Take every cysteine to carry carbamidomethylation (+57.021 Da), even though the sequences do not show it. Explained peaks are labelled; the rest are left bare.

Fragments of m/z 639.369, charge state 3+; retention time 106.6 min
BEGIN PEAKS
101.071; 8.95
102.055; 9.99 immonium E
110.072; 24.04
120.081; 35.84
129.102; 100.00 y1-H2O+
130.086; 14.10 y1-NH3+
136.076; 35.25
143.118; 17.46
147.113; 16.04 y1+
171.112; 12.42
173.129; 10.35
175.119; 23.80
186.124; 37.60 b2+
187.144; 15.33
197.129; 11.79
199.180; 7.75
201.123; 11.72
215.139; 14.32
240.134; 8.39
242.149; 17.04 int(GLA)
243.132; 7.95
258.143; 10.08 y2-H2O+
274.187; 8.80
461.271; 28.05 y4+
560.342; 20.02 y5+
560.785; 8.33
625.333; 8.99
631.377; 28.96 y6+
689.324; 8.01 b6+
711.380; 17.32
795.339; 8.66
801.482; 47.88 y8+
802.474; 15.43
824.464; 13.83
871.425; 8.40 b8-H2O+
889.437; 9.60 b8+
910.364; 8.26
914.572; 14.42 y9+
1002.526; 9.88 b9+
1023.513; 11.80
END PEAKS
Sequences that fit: {"GKTIECISLIGLAVGKEK": "99%"}
Formula: C84H150N22O26S | Backbone bonds with an ion: 9 of 17 | From protein: Importin-5 (IPO5, O00410) | Protein positions: 555-572 | Species: Homo sapiens | Order not fixed by the main ion series: G1-K2, T3-C6, I7-S8, G11-L12, G15-E17

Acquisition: The biological source of the sample is Homo sapiens. Experimental condition: strain: ZR-75-1; material: cultured breast cancer cells; health: breast carcinoma cell line; method: label-free LC-MS/MS, Q Exactive. Digestion of the proteins employed trypsin. The data were collected using HCD fragmentation.